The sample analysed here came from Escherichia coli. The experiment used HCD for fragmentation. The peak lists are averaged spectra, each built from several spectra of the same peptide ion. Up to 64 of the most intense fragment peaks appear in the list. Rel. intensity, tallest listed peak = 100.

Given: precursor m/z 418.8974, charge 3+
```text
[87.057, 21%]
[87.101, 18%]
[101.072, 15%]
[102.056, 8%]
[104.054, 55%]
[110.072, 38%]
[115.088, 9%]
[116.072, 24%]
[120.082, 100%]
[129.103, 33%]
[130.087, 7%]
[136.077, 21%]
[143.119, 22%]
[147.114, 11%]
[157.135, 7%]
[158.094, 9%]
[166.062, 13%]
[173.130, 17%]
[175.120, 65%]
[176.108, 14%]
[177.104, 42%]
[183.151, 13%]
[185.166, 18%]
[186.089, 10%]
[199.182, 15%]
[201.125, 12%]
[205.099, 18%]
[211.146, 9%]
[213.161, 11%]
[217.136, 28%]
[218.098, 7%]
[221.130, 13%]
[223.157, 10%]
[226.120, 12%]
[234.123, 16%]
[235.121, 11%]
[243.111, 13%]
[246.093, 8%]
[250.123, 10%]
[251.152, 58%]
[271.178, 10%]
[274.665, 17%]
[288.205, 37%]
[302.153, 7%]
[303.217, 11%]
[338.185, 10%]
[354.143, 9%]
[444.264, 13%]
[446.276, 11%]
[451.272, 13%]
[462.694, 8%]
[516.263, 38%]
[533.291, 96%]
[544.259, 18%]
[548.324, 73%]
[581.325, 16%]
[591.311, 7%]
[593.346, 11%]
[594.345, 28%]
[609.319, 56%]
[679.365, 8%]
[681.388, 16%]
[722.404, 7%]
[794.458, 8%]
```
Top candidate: LHPFGGINMIR
Chance of being right: 0.99
Modifications: none
Elemental formula: C57H91N17O13S
Calculated mass: 1253.6703 Da
Peak labels:
120.082 immonium F
533.291 y4
175.120 y1
251.152 b2
609.319 b6
104.054 immonium M
177.104 internal-FG-CO
110.072 immonium H
516.263 y4-NH3
288.205 y2
87.057 immonium N
205.099 internal-FG
581.325 a6
235.121 internal-HP
223.157 a2
271.178 y2-NH3
158.094 y1-NH3
246.093 internal-NM
302.153 internal-PFG
218.098 internal-NM-CO
591.311 b6-H2O
722.404 b7